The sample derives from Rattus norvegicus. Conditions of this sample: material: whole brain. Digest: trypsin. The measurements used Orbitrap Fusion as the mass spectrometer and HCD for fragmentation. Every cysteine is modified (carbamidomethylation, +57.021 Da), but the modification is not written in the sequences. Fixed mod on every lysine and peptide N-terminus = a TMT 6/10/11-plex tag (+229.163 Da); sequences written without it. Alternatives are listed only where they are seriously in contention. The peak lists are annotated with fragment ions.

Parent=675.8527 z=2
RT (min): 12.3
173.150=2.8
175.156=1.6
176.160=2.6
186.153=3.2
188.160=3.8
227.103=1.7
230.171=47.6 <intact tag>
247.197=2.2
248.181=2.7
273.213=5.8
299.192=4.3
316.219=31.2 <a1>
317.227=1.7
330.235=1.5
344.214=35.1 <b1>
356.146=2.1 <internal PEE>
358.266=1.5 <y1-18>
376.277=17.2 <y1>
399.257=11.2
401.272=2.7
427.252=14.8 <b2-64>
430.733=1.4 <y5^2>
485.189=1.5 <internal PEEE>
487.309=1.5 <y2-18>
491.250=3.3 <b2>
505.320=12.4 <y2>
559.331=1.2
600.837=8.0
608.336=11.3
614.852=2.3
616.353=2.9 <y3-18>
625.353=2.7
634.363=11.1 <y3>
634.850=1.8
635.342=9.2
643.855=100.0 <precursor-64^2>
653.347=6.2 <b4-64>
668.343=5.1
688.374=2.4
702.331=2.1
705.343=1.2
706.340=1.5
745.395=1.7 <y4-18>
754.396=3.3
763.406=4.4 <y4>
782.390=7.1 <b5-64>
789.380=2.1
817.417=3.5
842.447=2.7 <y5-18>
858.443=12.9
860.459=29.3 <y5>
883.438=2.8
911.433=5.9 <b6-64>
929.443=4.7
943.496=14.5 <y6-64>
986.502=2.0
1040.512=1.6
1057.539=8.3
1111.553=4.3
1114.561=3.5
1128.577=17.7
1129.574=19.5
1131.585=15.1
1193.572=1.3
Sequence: NM[Oxidation]PEEEK [99%]
Matched intensity: 64% | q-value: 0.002 | Species: Rattus norvegicus | Measured neutral mass: 1349.691 Da | Stretches of unproven order: none